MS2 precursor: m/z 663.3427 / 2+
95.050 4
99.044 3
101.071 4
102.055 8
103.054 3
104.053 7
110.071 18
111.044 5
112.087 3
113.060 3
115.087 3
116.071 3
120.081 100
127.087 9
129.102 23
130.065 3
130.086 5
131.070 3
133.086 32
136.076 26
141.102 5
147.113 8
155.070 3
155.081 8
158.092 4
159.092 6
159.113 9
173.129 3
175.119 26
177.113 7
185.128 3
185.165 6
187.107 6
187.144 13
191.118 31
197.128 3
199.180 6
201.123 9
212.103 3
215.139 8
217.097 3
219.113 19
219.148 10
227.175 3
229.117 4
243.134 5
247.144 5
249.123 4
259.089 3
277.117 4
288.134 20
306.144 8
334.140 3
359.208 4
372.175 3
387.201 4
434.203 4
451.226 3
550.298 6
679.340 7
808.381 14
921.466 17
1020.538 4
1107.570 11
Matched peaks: y1 +R = 175.119; y3 +FE = 451.226; y4 +V = 550.298; y5 +E = 679.340; y6 +E = 808.381; y7 +I = 921.466; y8 +V = 1020.538; y9 +S = 1107.570; b2 +AF = 219.113; b3 +S = 306.144; y1-NH3 = 158.092; y3-NH3 = 434.203; b3-H2O = 288.134; b4-H2O = 387.201; a2 = 191.118; internal-SV-CO = 159.113; internal-SV = 187.107; internal-EV-CO = 201.123; internal-IE-CO = 215.139; internal-VF-CO = 219.148; internal-EV = 229.117; internal-IE = 243.134; internal-VF = 247.144; internal-FE-CO = 249.123; internal-FE = 277.117; internal-IEE = 372.175; imm E = 102.055; imm R-NH3 = 112.087; imm F = 120.081
Suggested sequence: AFSVIEEVFER (very high, 99%)
Modified residues: none; Calculated mass: 1324.6663 Da; Intensity explained: 59%; Backbone bonds with an ion: 8 of 10; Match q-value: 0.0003; Measured neutral mass: 1324.671 Da; Order taken from the database: A1-F2, F9-E10

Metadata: The proteins underwent trypsin digestion. Tandem mass spectra were obtained by HCD.